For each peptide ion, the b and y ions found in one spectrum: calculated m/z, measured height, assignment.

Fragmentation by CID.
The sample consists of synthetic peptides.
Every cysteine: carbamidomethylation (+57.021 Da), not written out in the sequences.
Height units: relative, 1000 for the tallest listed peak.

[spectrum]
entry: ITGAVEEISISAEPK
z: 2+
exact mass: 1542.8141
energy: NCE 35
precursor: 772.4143
# m/z	Abund	assignment
244.166	180	y2
343.198	80	b4
373.208	100	y3
442.266	150	b5
444.245	150	y4
531.277	580	y5
571.309	90	b6
601.319	20	y11 2+
644.361	280	y6
665.348	30	y13 2+
700.351	220	b7
715.872	110	y14 2+
731.393	770	y7
813.435	270	b8
844.477	420	y8
900.467	90	b9
973.520	440	y9
1013.551	120	b10
1100.583	80	b11
1102.563	1000	y10
1171.620	60	b12
1201.631	410	y11
1272.668	40	y12
1300.663	180	b13
1329.690	260	y13
1430.737	10	y14

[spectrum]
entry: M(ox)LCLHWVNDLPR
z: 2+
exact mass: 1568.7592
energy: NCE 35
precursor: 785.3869
# m/z	Abund	assignment
261.127	43	b2
272.172	130	y2
357.201	130	y6 2+
385.256	957	y3
421.157	217	b3
500.283	87	y4
518.770	87	y8 2+
534.241	87	b4
614.326	391	y5
655.327	391	y10 2+
671.300	348	b5
711.869	87	y11 2+
713.394	522	y6
857.380	217	b6
899.473	1000	y7
956.448	217	b7
1036.532	826	y8
1070.491	43	b8
1149.616	261	y9
1185.518	1000	b9
1298.602	217	b10
1309.647	87	y10

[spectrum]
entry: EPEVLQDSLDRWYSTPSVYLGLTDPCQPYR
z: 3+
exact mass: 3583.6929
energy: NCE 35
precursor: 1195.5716
# m/z	Abund	assignment
435.235	120	y3
455.214	10	b4
563.294	20	y4
568.298	10	b5
660.324	40	y11 2+
696.356	20	b6
723.324	30	y5
734.857	30	b12 2+
741.856	40	y12 2+
791.390	20	y13 2+
811.383	20	b7
816.389	50	b13 2+
820.377	1000	y6
859.905	20	b14 2+
883.433	270	y15 2+
898.415	10	b8
910.429	60	b15 2+
933.956	130	y16 2+
935.404	470	y7
958.955	30	b16 2+
977.472	90	y17 2+
1002.471	30	b17 2+
1011.499	30	b9
1036.452	420	y8
1052.005	120	b18 2+
1059.004	20	y18 2+
1126.526	20	b10
1133.537	160	b19 2+
1149.536	190	y9
1152.044	90	y19 2+
1206.557	320	y10
1275.132	110	b22 2+
1282.627	40	b11
1287.608	40	y21 2+
1319.641	190	y11
1325.655	120	b23 2+
1383.169	60	b24 2+
1387.666	40	y23 2+
1431.695	10	b25 2+
1445.179	40	y24 2+
1468.707	60	b12
1482.705	270	y12
1509.208	30	y25 2+
1511.711	40	b26 2+
1565.751	30	y26 2+
1581.773	20	y13
1615.285	120	y27 2+
1631.770	120	b13
1668.805	20	y14
1705.798	20	b29 2+
1718.802	30	b14
1765.858	110	y15
1819.850	110	b15
1953.938	20	y17

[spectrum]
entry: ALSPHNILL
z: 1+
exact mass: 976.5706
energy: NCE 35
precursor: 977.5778
# m/z	Abund	assignment
472.313	20	y4
506.272	60	b5
609.372	150	y5
620.315	210	b6
706.425	510	y6
733.399	990	b7
793.457	150	y7
846.483	1000	b8

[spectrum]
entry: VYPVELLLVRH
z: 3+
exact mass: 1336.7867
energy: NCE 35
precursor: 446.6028
# m/z	Abund	assignment
263.139	160	b2
538.335	1000	y9 2+
619.866	30	y10 2+